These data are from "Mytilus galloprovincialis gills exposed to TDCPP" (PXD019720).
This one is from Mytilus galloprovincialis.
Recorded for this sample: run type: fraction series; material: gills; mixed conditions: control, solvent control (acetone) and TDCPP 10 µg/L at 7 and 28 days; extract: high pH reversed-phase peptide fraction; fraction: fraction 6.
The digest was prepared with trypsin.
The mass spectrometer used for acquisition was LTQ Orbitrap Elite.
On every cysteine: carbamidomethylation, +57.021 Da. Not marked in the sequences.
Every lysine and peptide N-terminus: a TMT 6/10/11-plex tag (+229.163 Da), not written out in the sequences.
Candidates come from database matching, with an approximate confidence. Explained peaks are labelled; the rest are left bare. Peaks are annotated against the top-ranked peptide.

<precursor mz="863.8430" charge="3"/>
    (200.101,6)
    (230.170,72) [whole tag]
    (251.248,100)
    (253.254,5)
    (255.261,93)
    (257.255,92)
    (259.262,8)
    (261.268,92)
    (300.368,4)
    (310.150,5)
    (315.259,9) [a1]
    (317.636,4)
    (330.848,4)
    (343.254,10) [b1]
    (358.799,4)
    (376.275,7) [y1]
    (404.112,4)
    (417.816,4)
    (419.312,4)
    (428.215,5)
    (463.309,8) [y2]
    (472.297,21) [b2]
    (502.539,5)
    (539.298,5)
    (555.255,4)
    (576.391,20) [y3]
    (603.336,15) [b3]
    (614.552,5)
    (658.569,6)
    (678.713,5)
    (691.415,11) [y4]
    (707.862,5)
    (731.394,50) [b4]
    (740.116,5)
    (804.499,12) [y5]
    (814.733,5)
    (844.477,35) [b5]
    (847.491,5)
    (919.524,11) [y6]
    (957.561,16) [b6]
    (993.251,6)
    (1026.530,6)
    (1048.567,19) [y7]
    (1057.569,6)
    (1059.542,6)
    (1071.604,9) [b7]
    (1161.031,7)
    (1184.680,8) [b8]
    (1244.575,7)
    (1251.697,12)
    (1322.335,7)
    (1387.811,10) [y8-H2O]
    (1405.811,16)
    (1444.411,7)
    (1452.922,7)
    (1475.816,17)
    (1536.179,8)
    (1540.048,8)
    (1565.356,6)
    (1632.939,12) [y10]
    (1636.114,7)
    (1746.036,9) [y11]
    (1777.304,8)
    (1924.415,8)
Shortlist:
1. LEMQIINLKEDLDLSK (very high, 99%)
Formula: C107[13C]12H204N23[15N]3O34S
Intensity explained: 36%
Bonds covered: 15 of 15
Measured neutral mass: 2588.507 Da
Residues the ladder does not order: none